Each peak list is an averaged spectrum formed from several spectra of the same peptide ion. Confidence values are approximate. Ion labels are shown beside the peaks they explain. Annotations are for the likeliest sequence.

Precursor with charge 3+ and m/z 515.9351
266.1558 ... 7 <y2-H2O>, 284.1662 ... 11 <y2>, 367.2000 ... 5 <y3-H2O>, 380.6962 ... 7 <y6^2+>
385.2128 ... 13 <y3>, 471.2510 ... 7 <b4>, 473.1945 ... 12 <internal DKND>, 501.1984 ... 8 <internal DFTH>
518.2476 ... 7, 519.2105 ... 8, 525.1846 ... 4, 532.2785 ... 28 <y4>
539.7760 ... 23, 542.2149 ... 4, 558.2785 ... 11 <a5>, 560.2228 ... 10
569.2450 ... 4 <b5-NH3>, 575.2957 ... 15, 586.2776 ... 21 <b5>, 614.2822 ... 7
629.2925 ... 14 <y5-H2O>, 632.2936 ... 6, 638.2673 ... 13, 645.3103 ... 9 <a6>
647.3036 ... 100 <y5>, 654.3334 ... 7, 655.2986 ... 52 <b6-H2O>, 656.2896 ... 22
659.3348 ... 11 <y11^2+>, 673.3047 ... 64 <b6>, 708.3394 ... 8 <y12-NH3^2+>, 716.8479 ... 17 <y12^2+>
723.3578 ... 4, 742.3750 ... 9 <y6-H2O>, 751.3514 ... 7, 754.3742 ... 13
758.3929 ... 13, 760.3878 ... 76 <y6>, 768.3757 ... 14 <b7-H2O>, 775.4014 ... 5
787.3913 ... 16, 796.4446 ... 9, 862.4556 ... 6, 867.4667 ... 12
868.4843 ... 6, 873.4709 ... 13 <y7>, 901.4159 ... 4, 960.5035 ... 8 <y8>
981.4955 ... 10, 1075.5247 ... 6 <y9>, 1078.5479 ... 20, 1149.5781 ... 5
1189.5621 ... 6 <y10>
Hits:
- LDKNDSLLDFTHK: secure, 99%
PTMs: none | Molecular formula: C68H108N18O23 | Bond coverage: 11 of 12 | Residues the ladder does not order: H12-K13

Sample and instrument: The sample under study is from Zea mays. Fragment ions were generated by CID.